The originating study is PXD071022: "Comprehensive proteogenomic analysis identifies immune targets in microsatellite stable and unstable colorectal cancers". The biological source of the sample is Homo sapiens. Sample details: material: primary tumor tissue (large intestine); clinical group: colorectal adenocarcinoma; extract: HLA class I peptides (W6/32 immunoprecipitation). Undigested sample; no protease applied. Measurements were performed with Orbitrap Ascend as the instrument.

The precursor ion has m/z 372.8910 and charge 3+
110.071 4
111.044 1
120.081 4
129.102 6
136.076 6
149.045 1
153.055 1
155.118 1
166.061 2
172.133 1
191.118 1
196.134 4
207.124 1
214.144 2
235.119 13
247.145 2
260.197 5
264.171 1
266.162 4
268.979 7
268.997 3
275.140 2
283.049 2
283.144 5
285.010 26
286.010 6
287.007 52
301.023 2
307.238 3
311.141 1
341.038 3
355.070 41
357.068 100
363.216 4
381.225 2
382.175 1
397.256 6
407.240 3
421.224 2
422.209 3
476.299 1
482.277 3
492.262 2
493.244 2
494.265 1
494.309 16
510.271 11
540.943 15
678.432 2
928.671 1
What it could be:
- KYFALPHKI	99%
PTMs: none; Monoisotopic mass: 1115.6492 Da; Error: +1.8 ppm; Explained intensity: 18%; Cleavages seen: 5 of 8; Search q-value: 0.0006; Protein: Terminal uridylyltransferase 7 (TUT7, Q5VYS8); Order not shown by the fragments: K1-F3, K8-I9
Peak identities:
110.071 4 immonium H
111.044 1 ?
120.081 4 immonium F
129.102 6 ?
136.076 6 immonium Y
149.045 1 ?
153.055 1 ?
155.118 1 ?
166.061 2 ?
172.133 1 ?
191.118 1 ?
196.134 4 ?
207.124 1 ?
214.144 2 ?
235.119 13 ?
247.145 2 ?
260.197 5 y2
264.171 1 a2
266.162 4 ?
268.979 7 ?
268.997 3 ?
275.140 2 b2-NH3
283.049 2 ?
283.144 5 ?
285.010 26 ?
286.010 6 ?
287.007 52 ?
301.023 2 ?
307.238 3 ?
311.141 1 ?
341.038 3 ?
355.070 41 ?
357.068 100 ?
363.216 4 ?
381.225 2 ?
382.175 1 ?
397.256 6 y3
407.240 3 ?
421.224 2 b3-H2O
422.209 3 b3-NH3
476.299 1 y4-H2O
482.277 3 a4
492.262 2 b4-H2O
493.244 2 b4-NH3
494.265 1 ?
494.309 16 y4
510.271 11 b4
540.943 15 ?
678.432 2 y6
928.671 1 ?